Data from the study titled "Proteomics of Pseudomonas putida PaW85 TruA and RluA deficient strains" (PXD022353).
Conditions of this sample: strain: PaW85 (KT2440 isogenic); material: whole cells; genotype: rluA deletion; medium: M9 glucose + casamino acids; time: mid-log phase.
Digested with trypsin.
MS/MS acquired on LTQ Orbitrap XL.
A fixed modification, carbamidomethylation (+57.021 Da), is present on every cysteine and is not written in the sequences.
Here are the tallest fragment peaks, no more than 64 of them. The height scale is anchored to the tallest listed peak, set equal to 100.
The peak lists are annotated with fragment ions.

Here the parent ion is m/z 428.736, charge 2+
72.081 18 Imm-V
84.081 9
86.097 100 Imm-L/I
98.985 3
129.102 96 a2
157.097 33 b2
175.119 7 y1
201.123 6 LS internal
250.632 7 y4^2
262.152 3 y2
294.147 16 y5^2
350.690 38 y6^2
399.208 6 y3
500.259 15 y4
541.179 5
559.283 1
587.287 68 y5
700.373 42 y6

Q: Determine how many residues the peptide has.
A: 8 residues long.

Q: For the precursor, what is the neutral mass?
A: 855.457 Da, where the mass equals 2 times (m/z − 1.00728).

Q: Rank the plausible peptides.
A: GVLSTHSR [99%]

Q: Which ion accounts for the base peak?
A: Ion Imm-L/I is the peak at m/z 86.097: the immonium ion of leucine or isoleucine.

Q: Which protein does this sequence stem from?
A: Heme iron utilization protein (PP_1358, Q88N58), residues 40 to 47.

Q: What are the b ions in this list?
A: b2.

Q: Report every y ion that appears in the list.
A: y1, y2, y3, y4, y5 and y6.